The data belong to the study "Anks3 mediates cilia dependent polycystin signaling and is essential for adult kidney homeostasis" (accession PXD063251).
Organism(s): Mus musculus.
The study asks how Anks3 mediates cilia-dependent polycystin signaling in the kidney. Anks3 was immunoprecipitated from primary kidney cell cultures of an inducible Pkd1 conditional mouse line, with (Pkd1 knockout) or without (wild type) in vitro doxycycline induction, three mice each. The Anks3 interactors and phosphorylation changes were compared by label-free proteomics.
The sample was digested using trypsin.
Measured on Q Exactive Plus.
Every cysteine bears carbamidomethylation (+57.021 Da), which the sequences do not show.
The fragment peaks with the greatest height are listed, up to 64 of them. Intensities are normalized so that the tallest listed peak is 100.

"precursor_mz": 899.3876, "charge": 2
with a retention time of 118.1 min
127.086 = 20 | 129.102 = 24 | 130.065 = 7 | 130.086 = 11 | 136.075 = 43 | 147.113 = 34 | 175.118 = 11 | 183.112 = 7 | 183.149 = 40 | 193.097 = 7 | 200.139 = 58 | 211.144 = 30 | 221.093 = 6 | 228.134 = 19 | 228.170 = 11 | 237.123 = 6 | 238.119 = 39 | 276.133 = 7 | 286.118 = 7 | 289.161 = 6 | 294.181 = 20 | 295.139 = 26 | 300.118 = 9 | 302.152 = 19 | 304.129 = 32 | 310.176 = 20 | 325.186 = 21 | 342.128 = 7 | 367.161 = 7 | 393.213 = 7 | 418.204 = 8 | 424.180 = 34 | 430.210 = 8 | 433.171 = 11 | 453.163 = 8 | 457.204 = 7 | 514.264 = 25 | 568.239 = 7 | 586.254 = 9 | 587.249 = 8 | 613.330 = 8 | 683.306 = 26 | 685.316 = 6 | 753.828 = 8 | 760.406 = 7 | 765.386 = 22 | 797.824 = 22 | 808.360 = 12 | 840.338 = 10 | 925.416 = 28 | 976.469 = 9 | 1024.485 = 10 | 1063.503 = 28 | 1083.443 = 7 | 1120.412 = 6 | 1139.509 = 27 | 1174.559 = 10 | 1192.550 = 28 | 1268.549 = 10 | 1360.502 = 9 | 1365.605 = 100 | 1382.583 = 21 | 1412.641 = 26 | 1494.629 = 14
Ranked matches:
1) TW(ox)EPEDVCSFLENR [0.75]
Observed mass: 1796.761 Da
Explained peaks: y1 = 175.118; y2 = 289.161; y3 = 418.204; y6 = 765.386; y7 = 925.416; y8 = 1024.485; y9 = 1139.509; y10 = 1268.549; y11 = 1365.605; y11^2 = 683.306; y12 = 1494.629; b2 = 304.129; b3 = 433.171; b9 = 1120.412; y4-NH3 = 514.264; b2-H2O = 286.118; a2 = 276.133; int PED = 342.128